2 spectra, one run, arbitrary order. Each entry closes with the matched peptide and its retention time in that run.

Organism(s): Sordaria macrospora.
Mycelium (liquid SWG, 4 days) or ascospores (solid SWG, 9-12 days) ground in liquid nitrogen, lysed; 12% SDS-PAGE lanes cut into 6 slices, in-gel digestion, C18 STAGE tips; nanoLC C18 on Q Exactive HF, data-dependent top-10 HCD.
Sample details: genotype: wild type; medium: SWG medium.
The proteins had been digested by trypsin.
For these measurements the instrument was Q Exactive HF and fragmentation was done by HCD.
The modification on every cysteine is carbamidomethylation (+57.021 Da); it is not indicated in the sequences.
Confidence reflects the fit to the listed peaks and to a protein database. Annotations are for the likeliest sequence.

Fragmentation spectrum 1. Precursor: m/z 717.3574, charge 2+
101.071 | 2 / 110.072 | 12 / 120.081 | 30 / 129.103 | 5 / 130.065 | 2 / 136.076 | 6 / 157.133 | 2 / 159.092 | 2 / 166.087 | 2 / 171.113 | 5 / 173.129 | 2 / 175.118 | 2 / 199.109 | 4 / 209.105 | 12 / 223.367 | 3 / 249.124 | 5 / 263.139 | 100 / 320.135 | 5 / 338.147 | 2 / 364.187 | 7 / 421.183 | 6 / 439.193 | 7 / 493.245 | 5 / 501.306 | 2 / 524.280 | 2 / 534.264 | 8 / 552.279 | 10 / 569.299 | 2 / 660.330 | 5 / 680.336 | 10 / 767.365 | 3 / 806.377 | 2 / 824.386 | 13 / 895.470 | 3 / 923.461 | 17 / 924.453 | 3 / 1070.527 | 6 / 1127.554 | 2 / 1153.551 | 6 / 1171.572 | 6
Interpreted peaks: 166.087 y1, 263.139 y2, 364.187 y3, 209.105 b2, 338.147 b3, 439.193 b4, 552.279 b5, 680.336 b6, 767.365 b7, 824.386 b8, 923.461 b9, 1070.527 b10, 1171.572 b11, 493.245 y4-H2O, 320.135 b3-H2O, 421.183 b4-H2O, 534.264 b5-H2O, 806.377 b8-H2O, 1153.551 b11-H2O, 524.280 a5, 171.113 TP-CO internal, 199.109 TP internal, 249.124 FT internal, 101.071 Imm-Q, 110.072 Imm-H, 120.081 Imm-F
Leading candidate: HAETIQSGVFTPF (prob. 0.99)
RT: 52.6 min

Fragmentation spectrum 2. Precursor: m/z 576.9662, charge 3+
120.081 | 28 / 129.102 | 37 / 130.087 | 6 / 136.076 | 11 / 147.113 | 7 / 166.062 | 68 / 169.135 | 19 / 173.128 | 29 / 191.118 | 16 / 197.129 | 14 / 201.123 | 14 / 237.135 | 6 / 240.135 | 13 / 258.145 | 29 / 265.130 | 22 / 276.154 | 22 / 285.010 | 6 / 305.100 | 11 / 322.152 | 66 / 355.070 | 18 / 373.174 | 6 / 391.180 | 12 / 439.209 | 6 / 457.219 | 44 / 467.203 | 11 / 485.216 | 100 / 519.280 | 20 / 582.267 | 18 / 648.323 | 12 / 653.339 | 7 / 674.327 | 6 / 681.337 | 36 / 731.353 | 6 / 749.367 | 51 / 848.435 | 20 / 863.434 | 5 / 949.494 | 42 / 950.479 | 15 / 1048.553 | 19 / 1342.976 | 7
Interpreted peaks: 147.113 y1, 276.154 y2, 391.180 y3, 519.280 y4, 648.323 y5, 749.367 y6, 848.435 y7, 949.494 y8, 1048.553 y9, 166.062 b1, 265.130 b2, 322.152 b3, 485.216 b4, 582.267 b5, 681.337 b6, 129.102 y1-H2O, 130.087 y1-NH3, 258.145 y2-H2O, 373.174 y3-H2O, 731.353 y6-H2O, 467.203 b4-H2O, 863.434 b8-H2O, 237.135 a2, 457.219 a4, 653.339 a6, 169.135 PV-CO internal, 173.128 VT-CO internal, 197.129 PV internal, 201.123 VT internal, 136.076 Imm-Y
Leading candidate: [Formyl]-HVGYPVVTVTEKDEK (prob. 0.90)
RT: 26.5 min